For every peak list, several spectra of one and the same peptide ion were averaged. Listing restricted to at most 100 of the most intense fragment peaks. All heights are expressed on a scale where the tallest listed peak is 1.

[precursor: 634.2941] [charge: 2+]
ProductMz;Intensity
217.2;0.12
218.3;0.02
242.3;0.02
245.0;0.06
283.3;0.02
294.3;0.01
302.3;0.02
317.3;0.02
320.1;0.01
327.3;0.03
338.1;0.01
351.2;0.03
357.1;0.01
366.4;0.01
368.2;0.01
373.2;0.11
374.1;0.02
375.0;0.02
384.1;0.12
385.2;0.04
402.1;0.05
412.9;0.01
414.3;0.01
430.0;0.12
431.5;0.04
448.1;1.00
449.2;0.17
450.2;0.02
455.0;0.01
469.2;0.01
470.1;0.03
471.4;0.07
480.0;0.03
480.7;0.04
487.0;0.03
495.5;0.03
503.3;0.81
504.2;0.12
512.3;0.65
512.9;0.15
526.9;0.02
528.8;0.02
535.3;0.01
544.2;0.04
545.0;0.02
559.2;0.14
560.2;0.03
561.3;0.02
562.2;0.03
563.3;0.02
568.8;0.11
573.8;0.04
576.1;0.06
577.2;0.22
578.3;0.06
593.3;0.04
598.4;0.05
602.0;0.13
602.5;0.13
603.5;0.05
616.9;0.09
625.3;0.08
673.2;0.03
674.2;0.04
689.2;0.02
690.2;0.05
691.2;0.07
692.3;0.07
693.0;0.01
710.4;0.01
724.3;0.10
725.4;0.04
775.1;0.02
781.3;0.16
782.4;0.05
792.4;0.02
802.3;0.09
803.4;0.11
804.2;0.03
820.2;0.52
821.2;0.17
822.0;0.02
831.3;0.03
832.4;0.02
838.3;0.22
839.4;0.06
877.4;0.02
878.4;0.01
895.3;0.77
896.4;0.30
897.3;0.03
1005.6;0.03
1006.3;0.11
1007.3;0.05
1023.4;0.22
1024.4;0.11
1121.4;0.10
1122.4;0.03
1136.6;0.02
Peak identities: a(2) at 217.2, b(2) at 245.0, y(3) at 351.2, b(3) at 373.2, b(3)+i at 374.1, a(4) at 402.1, b(4) at 430.0, y(4) at 448.1, y(4)+i at 449.2, b(5)-NH3 at 470.1, y(10)-H2O^2 at 503.3, y(10)^2 at 512.3, b(6) at 544.2, y(5)-H2O at 559.2, y(11)^2 at 568.8, y(5) at 577.2, y(5)+i at 578.3, parent-H2O^2 at 625.3, b(7)-H2O at 673.2, b(7)-NH3 at 674.2, b(7) at 691.2, y(6) at 724.3, y(6)+i at 725.4, y(7) at 781.3, y(7)+i at 782.4, b(8)-H2O at 802.3, b(8) at 820.2, b(8)+i at 821.2, y(8) at 838.3, y(8)+i at 839.4, y(9)-H2O at 877.4, y(9) at 895.3, y(9)+i at 896.4, y(10)-NH3 at 1006.3, y(10)-NH3+i at 1007.3, y(10) at 1023.4, y(10)+i at 1024.4, b(11) at 1121.4, b(11)+i at 1122.4
Plausible peptides:
* MIQGGGFEPGM[Oxidation]K 0.99
Mods: oxidation on M11
Calculated mass: 1266.5737 Da
Matched intensity: 76%
Cleavages seen: 10 of 11
Protein: Peptidyl-prolyl cis-trans isomerase B (ppiB, P23869)
Species: Escherichia coli
Order not shown by the fragments: G10-M11

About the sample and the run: Sampled organism(s): Escherichia coli. The data were collected using CID fragmentation. Fragment masses are of low resolution, good to about 0.5 m/z.